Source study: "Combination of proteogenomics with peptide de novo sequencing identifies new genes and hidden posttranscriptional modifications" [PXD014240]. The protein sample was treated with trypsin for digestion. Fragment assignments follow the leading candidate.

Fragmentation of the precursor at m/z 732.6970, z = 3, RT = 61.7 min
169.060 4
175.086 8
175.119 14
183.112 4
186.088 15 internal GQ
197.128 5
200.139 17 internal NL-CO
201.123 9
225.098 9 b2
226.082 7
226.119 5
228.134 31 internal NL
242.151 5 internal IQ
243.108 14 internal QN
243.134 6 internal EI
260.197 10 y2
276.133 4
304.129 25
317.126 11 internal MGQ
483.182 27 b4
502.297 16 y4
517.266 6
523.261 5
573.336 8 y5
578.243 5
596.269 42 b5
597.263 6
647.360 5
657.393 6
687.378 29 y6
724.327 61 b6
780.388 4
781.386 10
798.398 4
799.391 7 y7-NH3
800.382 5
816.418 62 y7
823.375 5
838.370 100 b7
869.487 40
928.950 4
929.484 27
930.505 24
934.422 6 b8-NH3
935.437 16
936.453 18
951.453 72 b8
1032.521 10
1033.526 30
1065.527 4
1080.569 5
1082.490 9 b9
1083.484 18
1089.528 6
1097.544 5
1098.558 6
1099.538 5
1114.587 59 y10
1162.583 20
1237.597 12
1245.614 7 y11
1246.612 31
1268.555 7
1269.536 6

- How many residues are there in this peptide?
  The peptide is 19 residues long.

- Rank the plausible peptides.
  HSEEIQNLMGQLENANQIK [99%]

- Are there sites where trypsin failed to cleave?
  Missed cleavages: none.

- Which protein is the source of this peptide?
  Uncharacterized protein (SMACR_03465, A0A8S8ZXP4), residues 942 to 960.

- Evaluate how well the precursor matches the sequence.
  Calculated m/z 732.6953 implies an error of +2.3 ppm.